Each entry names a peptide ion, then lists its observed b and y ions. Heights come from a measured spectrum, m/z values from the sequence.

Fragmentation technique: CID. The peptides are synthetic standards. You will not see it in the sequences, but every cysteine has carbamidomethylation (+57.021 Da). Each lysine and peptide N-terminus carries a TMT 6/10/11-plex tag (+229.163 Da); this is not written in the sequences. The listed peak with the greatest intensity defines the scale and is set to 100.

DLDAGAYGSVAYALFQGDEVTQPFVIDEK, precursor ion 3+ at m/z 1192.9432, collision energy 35
376.276 5 y1+
490.287 1 y6++
505.318 3 y2+
538.813 3 y7++
573.308 3 b3+
602.842 2 y8++
620.345 6 y3+
644.345 2 b4+
653.366 1 y9++
701.367 3 b5+
702.900 1 y10++
733.429 10 y4+
767.422 2 y11++
772.404 8 b6+
824.935 1 y12++
832.498 6 y5+
853.446 3 y13++
917.475 3 y14++
935.467 9 b7+
979.566 4 y6+
991.009 5 y15++
992.489 4 b8+
1047.552 3 y16++
1076.619 100 y7+
1079.521 6 b9+
1083.070 2 y17++
1164.602 11 y18++
1178.589 8 b10+
1204.677 6 y8+
1249.626 15 b11+
1305.725 24 y9+
1321.681 3 y22++
1403.213 2 y23++
1404.794 5 y10+
1412.690 13 b12+
1438.731 2 y24++
1483.727 13 b13+
1596.811 21 b14+
1616.816 1 y28++
1648.863 1 y12+
1705.885 3 y13+
1743.879 7 b15+
1871.938 5 b16+

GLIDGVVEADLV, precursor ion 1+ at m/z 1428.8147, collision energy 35
400.276 1 b2+
513.360 6 b3+
628.387 60 b4+
685.408 12 b5+
784.477 30 b6+
883.545 29 b7+
1012.588 41 b8+
1083.625 27 b9+
1198.652 100 b10+
1311.736 63 b11+

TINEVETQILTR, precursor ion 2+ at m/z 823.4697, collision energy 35
276.167 3 y2+
331.218 37 b1+
389.251 9 y3+
444.302 27 b2+
502.335 9 y4+
558.345 30 b3+
630.393 12 y5+
658.364 2 y11++
687.387 98 b4+
731.441 91 y6+
786.456 80 b5+
860.484 43 y7+
915.498 100 b6+
959.552 75 y8+
1016.546 19 b7+
1088.595 33 y9+
1144.605 45 b8+
1202.638 81 y10+
1257.689 29 b9+
1315.722 54 y11+
1370.773 18 b10+
1471.821 17 b11+

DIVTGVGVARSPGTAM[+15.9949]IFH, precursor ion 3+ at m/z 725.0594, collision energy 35
303.145 8 y2+
345.197 5 b1+
458.281 3 b2+
557.350 3 b3+
599.361 11 b10++
634.302 3 y5+
642.877 11 b11++
651.835 5 y12++
658.397 5 b4+
680.346 5 y13++
691.404 5 b12++
715.419 14 b5+
770.438 11 b14++
792.371 3 y7+
805.957 27 b15++
814.487 5 b6+
871.509 5 b7+
879.474 62 b16++
889.424 5 y8+
914.991 5 y18++
936.017 68 b17++
976.456 5 y9+
1009.551 100 b18++

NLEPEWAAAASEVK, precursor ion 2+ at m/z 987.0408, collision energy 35
344.213 21 b1+
376.276 14 y1+
457.297 21 b2+
475.344 14 y2+
586.340 86 b3+
604.387 8 y3+
683.393 2 b4+
691.419 19 y4+
762.456 16 y5+
812.435 19 b5+
833.493 16 y6+
904.530 21 y7+
975.567 11 y8+
998.514 8 b6+
1069.552 16 b7+
1140.589 13 b8+
1161.646 17 y9+
1211.626 12 b9+
1282.663 12 b10+
1290.689 3 y10+
1369.695 6 b11+
1387.742 100 y11+
1498.738 11 b12+
1516.785 10 y12+
1597.806 9 b13+
1629.869 5 y13+

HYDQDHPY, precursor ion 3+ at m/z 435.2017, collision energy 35
182.081 2 y1+
184.118 3 b1++
265.650 3 b2++
279.134 100 y2+
323.163 37 b3++
330.143 1 y5++
367.229 36 b1+
387.193 9 b4++
416.193 3 y3+
444.706 7 b5++
469.188 6 y7++
513.236 54 b6++
530.292 3 b2+
531.220 6 y4+
561.762 1 b7++
645.319 8 b3+
659.278 11 y5+
773.378 3 b4+
774.305 9 y6+
888.405 16 b5+